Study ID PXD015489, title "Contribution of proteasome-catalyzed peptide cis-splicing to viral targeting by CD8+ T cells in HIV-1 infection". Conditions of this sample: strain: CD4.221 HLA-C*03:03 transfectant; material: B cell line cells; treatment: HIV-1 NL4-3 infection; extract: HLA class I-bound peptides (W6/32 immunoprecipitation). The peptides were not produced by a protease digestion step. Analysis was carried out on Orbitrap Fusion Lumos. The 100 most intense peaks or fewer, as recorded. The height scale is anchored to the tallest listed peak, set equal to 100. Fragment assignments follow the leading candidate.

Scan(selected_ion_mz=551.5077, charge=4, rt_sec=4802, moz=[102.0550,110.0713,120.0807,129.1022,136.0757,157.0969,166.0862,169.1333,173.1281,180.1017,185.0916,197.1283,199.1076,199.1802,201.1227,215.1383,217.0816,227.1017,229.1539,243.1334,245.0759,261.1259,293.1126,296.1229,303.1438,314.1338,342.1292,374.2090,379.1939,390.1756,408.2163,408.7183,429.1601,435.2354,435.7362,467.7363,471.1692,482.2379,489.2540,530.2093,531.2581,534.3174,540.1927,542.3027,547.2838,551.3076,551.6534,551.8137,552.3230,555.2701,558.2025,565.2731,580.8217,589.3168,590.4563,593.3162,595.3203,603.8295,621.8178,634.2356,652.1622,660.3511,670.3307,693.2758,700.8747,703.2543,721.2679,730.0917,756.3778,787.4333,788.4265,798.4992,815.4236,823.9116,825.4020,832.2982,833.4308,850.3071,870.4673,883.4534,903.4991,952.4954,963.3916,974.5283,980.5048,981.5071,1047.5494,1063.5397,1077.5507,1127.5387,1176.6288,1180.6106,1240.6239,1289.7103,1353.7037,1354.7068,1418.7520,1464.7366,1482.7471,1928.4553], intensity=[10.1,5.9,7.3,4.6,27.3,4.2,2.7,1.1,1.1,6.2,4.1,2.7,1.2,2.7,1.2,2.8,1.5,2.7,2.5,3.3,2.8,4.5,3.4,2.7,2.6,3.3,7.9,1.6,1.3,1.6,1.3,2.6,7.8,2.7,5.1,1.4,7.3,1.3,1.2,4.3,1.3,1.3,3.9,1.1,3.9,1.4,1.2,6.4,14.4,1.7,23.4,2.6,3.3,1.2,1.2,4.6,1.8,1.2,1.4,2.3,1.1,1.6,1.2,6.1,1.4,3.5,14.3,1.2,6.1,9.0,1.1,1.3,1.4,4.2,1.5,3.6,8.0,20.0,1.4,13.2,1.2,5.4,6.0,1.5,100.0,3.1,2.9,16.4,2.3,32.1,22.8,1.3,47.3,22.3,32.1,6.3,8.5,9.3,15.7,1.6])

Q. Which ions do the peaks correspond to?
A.
102.06  E immonium
110.07  H immonium
120.08  F immonium
136.08  Y immonium
157.10  a_2+
166.09  y_1+
173.13  IS-CO internal
185.09  b_2+
199.11  PE-CO internal
201.12  IS internal
215.14  EL-CO internal
217.08  ED-CO internal
227.10  PE internal
243.13  EL internal
245.08  ED internal
261.13  LM[Oxidation] internal
293.11  EY internal
296.12  b_3-H2O+
303.14  y_2+
314.13  b_3+
342.13  PED internal
374.21  LLM[Oxidation] internal
390.18  y_3+
429.16  b_4+
471.17  PEDE internal
482.24  y_8-NH3++
530.21  a_5+
540.19  b_5-H2O+
555.27  y_9-H2O++
558.20  b_5+
634.24  PEDEY internal
693.28  a_6+
703.25  b_6-H2O+
721.27  b_6+
832.30  b_7-H2O+
850.31  b_7+
883.45  y_7+
963.39  b_8+
980.50  y_8+
981.51  y_8+ isotope
1063.54  y_9-CH4SO+
1127.54  y_9+
1176.63  y_10-CH4SO+
1240.62  y_10+
1289.71  y_11-CH4SO+
1353.70  y_11+
1354.71  y_11+ isotope
1418.75  y_12-CH4SO+
1464.74  y_12-H2O+
1482.75  y_12+

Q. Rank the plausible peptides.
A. SPEDEYELLM[Oxidation]PHRISSHF
Posterior probability: 0.98
Other candidates: none close

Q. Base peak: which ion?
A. m/z 980.5048 represents y_8+, namely the last 8 residues (PHRISSHF), charge 1+.